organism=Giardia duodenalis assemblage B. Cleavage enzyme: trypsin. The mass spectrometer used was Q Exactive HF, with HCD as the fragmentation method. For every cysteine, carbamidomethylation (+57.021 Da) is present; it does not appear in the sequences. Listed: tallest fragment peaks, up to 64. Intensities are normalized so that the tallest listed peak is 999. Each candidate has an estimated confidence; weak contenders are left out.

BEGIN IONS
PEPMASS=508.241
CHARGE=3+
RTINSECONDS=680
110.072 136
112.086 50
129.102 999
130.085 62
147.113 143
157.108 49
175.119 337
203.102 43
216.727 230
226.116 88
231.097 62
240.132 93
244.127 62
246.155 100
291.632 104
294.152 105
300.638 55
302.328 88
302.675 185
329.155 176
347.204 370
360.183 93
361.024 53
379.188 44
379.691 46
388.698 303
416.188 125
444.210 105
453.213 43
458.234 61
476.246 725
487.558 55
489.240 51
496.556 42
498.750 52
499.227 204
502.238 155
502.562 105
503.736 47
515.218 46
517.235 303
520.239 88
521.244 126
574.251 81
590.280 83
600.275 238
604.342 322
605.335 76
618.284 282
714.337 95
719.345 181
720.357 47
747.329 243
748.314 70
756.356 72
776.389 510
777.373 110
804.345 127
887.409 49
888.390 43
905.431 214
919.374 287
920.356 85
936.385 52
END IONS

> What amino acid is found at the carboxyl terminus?
Residue: arginine (R).

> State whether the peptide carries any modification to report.
None.

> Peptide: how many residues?
It contains 14 residues.

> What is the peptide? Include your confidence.
RGDSTTEGDKETAR
Estimated probability: 99%

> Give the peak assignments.
y1 175.119
y2 246.155
y3 347.204
y4 476.246
y5 604.342
y5 2+ 302.675
y6 2+ 360.183
y7 776.389
y7 2+ 388.698
y8 905.431
y8 2+ 453.213
y9 2+ 503.736
b3 329.155
b4 416.188
b5 517.235
b6 618.284
b7 747.329
b8 804.345
b9 919.374
y1-H2O 157.108
y4-H2O 458.234
y7-H2O 2+ 379.691
y8-H2O 887.409
y8-H2O 2+ 444.210
b5-H2O 499.227
b6-H2O 600.275
b6-H2O 2+ 300.638
a5 489.240
precursor-H2O 3+ 502.238
precursor-NH3 3+ 502.562
int. TT 203.102
int. TE 231.097
int. DK 244.127
Imm-R-NH3 112.086

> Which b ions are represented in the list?
b3, b4, b5, b6, b7, b8 and b9.

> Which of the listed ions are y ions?
y1, y2, y3, y4, y5, y6, y7, y8 and y9.

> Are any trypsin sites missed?
2, after R1 and K10.